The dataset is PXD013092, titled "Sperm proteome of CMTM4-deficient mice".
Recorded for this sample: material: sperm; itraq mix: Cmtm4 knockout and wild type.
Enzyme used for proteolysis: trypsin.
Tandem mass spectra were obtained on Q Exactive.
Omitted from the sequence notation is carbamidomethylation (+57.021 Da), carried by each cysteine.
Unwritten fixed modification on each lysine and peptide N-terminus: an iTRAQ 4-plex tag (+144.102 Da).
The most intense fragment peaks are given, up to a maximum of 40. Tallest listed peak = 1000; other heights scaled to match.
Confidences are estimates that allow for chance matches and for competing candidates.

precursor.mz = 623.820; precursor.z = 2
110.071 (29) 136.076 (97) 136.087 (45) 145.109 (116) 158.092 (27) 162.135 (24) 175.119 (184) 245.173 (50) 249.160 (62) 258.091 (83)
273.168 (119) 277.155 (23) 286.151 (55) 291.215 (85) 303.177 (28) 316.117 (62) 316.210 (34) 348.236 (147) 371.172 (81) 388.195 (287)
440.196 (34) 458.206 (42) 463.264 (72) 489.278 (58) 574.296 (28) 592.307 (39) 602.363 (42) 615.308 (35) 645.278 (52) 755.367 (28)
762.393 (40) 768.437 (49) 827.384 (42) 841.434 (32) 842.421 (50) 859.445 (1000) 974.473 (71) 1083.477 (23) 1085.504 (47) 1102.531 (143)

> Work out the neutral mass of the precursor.
Evaluating 2 × (m/z − 1.00728) gives 1245.625 Da.

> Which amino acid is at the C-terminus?
R, arginine.

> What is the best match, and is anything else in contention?
QDPCISVQR [confident, 99%]

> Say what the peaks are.
859.445 = y_7, 388.195 = b_2, 175.119 = y_1, 273.168 = b_1, 145.109 = intact tag, 258.091 = internal-PC, 371.172 = b_2-NH3, 974.473 = y_8, 489.278 = y_4, 286.151 = y_2-NH3, 645.278 = b_4, 842.421 = y_7-NH3, 245.173 = a_1, 458.206 = internal-PCIS, 827.384 = b_6-H2O, 602.363 = y_5, 762.393 = y_6, 615.308 = p-NH3^2+, 841.434 = y_7-H2O, 303.177 = y_2, 158.092 = y_1-NH3